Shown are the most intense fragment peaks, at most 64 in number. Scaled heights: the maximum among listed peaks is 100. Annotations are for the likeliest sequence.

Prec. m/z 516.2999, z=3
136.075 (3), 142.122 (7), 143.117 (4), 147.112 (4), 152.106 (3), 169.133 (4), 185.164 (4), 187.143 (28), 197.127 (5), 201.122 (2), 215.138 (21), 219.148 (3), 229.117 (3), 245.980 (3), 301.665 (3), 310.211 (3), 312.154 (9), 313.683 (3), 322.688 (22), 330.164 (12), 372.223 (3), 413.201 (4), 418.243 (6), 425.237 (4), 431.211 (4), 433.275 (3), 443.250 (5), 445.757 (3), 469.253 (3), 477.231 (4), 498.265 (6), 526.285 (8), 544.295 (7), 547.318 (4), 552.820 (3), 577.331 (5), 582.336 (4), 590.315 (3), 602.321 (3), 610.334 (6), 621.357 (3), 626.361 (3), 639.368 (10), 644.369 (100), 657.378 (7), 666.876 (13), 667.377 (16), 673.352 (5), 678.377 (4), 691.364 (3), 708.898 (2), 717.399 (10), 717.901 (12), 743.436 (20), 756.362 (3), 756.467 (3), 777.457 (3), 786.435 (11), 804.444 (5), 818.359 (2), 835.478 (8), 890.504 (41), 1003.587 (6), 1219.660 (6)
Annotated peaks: 147.112: y1, 433.275: y4, 547.318: y5, 644.369: y6, 322.688: y6^2, 743.436: y7, 372.223: y7^2, 890.504: y8, 445.757: y8^2, 1003.587: y9, 552.820: y10^2, 1219.660: y11, 610.334: y11^2, 666.876: y12^2, 717.399: y13^2, 215.138: b2, 443.250: b4, 544.295: b5, 657.378: b6, 804.444: b7, 626.361: y6-18, 313.683: y6-18^2, 197.127: b2-18, 310.211: b3-18, 425.237: b4-18, 526.285: b5-18, 639.368: b6-18, 786.435: b7-18, 187.143: a2, 201.122: internal LD-28, 229.117: internal LD, 312.154: internal TLD-18, 330.164: internal TLD, 431.211: internal TLDT, 477.231: internal DTIF, 498.265: internal PNTGK, 667.377: y12^2 isotope, 717.901: y13^2 isotope
Top hit: LTLDTIFVPNTGKK, 99%
Modifications: none | Formula: C71H119N17O21 | Intensity explained: 82% | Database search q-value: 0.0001 | Species: Homo sapiens | Precursor neutral mass: 1545.878 Da | Stretches of unproven order: T11-K13

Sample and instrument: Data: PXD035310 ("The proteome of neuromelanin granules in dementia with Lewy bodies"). The specimen is from Homo sapiens. Proteins were digested with trypsin. Mass spectrometer Orbitrap Fusion Lumos, fragmentation HCD.